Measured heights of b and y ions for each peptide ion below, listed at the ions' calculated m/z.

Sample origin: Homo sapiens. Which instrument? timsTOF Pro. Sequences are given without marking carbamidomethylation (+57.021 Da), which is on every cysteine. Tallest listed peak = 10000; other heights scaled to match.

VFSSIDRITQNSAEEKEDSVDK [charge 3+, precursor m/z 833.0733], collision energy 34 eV
475.227   9287 y8++
618.783   8335 y11++
631.330   9443 b11++
739.834   10000 y13++
820.405   6826 y7+
1025.490   5874 b18++
1236.559   6826 y11+
1261.654   3413 b11+
1478.661   2222 y13+

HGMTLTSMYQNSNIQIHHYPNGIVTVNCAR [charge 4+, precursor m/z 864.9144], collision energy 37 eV
619.298   2079 y5+
641.308   6338 b6+
720.346   6235 y6+
728.340   3960 b7+
819.414   10000 y7+
859.380   7031 b8+
989.520   6831 y9+
1022.443   4653 b9+
1150.502   5444 b10+

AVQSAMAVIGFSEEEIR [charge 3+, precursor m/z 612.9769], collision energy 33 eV
288.203   4224 y2+
299.171   1995 b3+
417.246   1232 y3+
455.219   2346 y7++
457.241   3020 b5+
546.288   4956 y4+
588.281   3459 b6+
659.318   10000 b7+
675.331   5483 y5+
758.387   3167 b8+
762.363   7510 y6+
909.431   2375 y7+
928.492   1115 b10+
966.453   7388 y8+
1079.537   2932 y9+
1249.642   1759 y11+

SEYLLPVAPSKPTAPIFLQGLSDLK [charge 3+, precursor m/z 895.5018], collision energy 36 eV
380.145   4229 b3+
462.256   6709 y4+
493.229   8052 b4+
606.313   4631 b5+
615.858   3892 y11++
632.361   4766 y6+
703.366   4363 b6+
760.420   3088 y7+
802.435   3154 b7+
873.472   5303 b8+
873.504   4631 y8+
942.035   6846 y18++
991.570   9263 y19++
1020.572   2013 y9+
1040.096   10000 y20++
1096.638   6709 y21++
1153.180   7783 y22++
1282.704   671 b12+
1499.847   1477 y14+